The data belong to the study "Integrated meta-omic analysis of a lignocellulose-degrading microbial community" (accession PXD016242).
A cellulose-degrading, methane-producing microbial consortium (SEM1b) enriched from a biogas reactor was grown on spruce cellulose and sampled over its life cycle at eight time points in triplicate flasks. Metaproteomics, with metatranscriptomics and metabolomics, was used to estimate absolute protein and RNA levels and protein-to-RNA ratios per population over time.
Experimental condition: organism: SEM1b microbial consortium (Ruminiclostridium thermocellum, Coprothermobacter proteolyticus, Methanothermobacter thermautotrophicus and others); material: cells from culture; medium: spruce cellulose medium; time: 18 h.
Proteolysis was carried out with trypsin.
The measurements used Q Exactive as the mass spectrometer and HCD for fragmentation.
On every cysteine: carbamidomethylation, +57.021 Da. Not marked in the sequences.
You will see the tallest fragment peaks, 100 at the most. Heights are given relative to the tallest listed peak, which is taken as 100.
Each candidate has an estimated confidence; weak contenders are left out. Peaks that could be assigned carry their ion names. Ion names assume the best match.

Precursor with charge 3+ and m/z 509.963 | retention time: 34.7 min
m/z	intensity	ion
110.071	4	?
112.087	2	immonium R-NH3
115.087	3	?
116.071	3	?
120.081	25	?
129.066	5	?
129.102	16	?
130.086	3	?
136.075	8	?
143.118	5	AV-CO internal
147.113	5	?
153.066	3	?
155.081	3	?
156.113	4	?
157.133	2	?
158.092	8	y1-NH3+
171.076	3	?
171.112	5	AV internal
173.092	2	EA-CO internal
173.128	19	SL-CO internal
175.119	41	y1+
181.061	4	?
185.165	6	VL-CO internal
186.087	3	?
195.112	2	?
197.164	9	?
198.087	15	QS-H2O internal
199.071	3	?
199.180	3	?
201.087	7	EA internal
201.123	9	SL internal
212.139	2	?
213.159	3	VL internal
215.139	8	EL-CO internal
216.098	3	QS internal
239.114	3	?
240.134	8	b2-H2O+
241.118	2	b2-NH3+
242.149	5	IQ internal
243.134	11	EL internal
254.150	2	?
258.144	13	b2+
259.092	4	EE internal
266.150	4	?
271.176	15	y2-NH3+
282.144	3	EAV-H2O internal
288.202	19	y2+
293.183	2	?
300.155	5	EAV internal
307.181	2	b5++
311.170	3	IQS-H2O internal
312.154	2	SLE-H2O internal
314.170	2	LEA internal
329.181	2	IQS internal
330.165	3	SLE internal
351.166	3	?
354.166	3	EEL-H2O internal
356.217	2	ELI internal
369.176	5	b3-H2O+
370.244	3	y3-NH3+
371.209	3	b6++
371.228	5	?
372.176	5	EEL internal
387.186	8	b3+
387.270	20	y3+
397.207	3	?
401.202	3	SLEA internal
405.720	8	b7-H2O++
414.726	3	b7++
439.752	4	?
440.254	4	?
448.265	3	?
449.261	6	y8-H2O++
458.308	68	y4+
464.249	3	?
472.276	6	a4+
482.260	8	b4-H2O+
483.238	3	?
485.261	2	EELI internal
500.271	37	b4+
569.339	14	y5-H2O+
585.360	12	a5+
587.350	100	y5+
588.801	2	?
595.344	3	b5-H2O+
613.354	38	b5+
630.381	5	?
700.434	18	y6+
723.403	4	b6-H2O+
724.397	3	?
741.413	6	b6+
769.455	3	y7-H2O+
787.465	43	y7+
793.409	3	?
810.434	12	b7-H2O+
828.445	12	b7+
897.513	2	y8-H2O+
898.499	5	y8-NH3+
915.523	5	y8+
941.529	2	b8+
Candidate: KEELIQSLEAVLR
Confidence: firm
Formula: C67H118N18O22
Explained intensity: 81%
Bond coverage: 11 of 12
Source protein: Beta sliding clamp (dnaN, B5Y6P1)
Protein positions: 7-19
Observed mass: 1526.867 Da